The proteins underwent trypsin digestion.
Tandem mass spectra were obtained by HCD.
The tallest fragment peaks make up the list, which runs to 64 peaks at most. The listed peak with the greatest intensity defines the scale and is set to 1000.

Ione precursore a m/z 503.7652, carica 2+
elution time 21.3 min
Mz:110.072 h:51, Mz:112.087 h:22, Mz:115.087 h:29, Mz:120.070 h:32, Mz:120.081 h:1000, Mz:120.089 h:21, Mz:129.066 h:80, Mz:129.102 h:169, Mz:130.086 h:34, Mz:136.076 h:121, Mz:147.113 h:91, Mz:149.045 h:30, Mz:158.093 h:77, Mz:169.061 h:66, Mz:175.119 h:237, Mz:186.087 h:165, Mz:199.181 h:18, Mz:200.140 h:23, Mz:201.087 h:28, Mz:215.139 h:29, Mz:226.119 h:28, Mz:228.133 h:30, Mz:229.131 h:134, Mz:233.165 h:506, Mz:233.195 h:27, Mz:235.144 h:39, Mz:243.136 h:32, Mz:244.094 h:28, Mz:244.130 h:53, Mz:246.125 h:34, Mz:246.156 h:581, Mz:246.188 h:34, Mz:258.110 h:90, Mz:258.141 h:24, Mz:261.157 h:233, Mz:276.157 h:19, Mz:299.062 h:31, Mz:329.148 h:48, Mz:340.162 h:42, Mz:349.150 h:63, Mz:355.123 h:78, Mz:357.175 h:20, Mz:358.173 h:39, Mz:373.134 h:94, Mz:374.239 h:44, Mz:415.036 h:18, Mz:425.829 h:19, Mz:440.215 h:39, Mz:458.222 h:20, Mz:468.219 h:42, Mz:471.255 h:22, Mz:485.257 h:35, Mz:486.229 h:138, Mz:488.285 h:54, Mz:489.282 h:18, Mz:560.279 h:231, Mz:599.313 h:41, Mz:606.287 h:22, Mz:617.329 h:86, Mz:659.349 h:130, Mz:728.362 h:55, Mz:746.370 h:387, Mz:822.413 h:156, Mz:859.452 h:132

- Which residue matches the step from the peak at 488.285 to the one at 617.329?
  gap=129.044; residue=glutamate (E); residue mass=129.043

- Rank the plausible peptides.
  #1 FLEENINK (confidence 99%)

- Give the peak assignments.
  120.081 Imm-F, 233.165 a2, 746.370 b6, 261.157 b2, 129.102 y1-H2O, 859.452 y7, 373.134 int(EEN), 147.113 y1, 617.329 y5, 355.123 int(EEN-H2O), 728.362 b6-H2O, 488.285 y4, 244.130 y2-NH3, 374.239 y3, 599.313 y5-H2O, 130.086 y1-NH3, 243.136 int(LE), 228.133 int(NI), 215.139 int(LE-CO), 244.094 int(EN), 200.140 int(NI-CO), 471.255 y4-NH3, 357.175 int(ENI)

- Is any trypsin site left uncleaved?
  No.

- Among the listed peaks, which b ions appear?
  b2 and b6.

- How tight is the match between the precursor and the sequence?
  With a calculated m/z of 503.7638, the error comes to +2.7 ppm.